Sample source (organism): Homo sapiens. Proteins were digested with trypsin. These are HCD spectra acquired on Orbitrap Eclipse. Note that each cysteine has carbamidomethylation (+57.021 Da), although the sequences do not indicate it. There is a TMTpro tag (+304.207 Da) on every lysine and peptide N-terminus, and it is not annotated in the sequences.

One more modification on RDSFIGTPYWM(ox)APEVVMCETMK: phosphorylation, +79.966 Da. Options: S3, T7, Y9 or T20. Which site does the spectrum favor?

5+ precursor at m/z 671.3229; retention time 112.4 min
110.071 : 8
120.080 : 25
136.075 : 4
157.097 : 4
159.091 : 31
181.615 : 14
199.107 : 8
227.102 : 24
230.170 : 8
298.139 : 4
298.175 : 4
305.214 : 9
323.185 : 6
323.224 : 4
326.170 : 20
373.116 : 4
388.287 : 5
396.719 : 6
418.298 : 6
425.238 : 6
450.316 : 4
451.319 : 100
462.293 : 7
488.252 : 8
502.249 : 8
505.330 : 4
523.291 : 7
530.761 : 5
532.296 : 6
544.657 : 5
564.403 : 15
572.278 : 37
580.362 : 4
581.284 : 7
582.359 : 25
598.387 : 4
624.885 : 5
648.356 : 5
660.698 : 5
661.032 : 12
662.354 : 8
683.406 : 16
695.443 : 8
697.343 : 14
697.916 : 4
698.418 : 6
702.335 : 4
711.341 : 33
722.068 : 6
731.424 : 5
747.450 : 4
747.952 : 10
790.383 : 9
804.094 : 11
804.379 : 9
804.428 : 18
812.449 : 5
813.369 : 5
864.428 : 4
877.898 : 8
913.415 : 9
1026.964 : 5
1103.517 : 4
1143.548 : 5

The evidence from b(5)++ at 502.249 and b(6)++ at 530.761 fits S3 and not T7. A modification at S3 accounts for b(5)++ at 502.249, b(6)++ at 530.761 and b(7)++ at 581.284, whereas one at Y9 does not. S3 fits y(3) at 683.406, b(9)++ at 711.341 and b(11)++ at 877.898; the alternative, T20, fails to. The site is S3, that is, RDS(ph)FIGTPYWM(ox)APEVVMCETMK.

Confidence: high
Peak identities:
- 451.319: y(1)
- 572.278: b(7)-H2O++
- 711.341: b(9)++
- 159.091: immonium W
- 120.080: immonium F
- 582.359: y(2)
- 227.102: int PE
- 326.170: int PEV
- 683.406: y(3)
- 913.415: b(12)++
- 305.214: cleaved tag
- 804.379: b(10)++
- 877.898: b(11)++
- 502.249: b(5)++
- 199.107: int TP
- 662.354: b(9)-H3PO4++
- 581.284: b(7)++
- 425.238: int PEVV
- 323.185: b(3)-H3PO4++
- 532.296: b(7)-H3PO4++
- 396.719: b(4)-H3PO4++
- 530.761: b(6)++
- 1143.548: b(7)-H2O
- 812.449: y(4)
- 298.139: int APE
- 702.335: b(9)-H2O++
- 136.075: immonium Y
- 864.428: b(12)-H3PO4++
- 1103.517: y(6)